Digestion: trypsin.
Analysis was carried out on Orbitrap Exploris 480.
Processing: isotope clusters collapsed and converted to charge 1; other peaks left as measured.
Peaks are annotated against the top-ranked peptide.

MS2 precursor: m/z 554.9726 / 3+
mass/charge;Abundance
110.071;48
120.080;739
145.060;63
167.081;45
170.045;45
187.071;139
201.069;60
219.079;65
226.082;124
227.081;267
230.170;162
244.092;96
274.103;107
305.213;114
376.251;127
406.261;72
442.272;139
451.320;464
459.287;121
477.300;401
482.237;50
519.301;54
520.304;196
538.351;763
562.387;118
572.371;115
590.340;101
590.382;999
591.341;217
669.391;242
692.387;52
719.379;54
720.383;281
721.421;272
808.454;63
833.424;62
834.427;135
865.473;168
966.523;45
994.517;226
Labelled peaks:
| m/z | ion |
|---|---|
| 590.382 | b3 |
| 538.351 | y2 |
| 451.320 | y1 |
| 477.300 | b2 |
| 721.421 | b4 |
| 669.391 | y3 |
| 994.517 | b7 |
| 865.473 | b6 |
| 187.071 | GE internal |
| 376.251 | b1 |
| 459.287 | b2-H2O |
| 562.387 | a3 |
| 572.371 | b3-H2O |
| 305.213 | cleaved tag |
| 274.103 | SGE internal |
| 219.079 | MS internal |
| 808.454 | b5 |
| 145.060 | SG internal |
| 201.069 | MS-H2O internal |
| 966.523 | a7 |
Candidate: (tmtpro)-ATLMSGEMSK(tmtpro) (99%)
Elemental formula: C58[13C]14H125N13[15N]4O22S2 | Calculated mass: 1661.8978 Da | Error: -1.1 ppm | Cleavages seen: 9 of 9 | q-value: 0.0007 | Observed mass: 1661.896 Da